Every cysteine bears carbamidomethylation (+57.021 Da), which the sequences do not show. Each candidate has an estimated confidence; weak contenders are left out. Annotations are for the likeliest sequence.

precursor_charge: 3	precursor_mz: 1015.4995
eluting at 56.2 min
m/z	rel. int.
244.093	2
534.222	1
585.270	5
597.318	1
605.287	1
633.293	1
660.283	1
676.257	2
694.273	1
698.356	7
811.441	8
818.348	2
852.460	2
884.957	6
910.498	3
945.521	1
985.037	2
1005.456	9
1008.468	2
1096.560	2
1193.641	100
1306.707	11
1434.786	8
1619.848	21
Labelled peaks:
585.270: y(5)
698.356: y(6) +L
811.441: y(7) +I
910.498: y(8) +V
1193.641: y(10) +PW
597.318: y(10)^2+
1306.707: y(11) +I
1434.786: y(12) +Q
1619.848: y(14) +NA
244.093: b(3) +N[+0.9840]GA
694.273: b(7)
676.257: b(7)-H2O
Top candidate: N[+0.9840]GAYTGEVSADM[+15.9949]LVNAQIPWVILGHSER
Confidence in the match: 0.85
Mods: deamidation on N1 and oxidation on M12
Calculated mass: 3043.4709 Da
Explained intensity: 85%
Backbone bonds with an ion: 10 of 27
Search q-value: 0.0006

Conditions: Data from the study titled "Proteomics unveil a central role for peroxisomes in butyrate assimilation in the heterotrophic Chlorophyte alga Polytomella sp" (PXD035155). The sample is from Polytomella sp. SAG 198.80. Sample details: strain: SAG 198.80; material: cells; medium: HAP medium with acetate (1 gC/L); time: exponential growth phase. The peptides come from proteins digested with trypsin. Spectra from Q Exactive HF.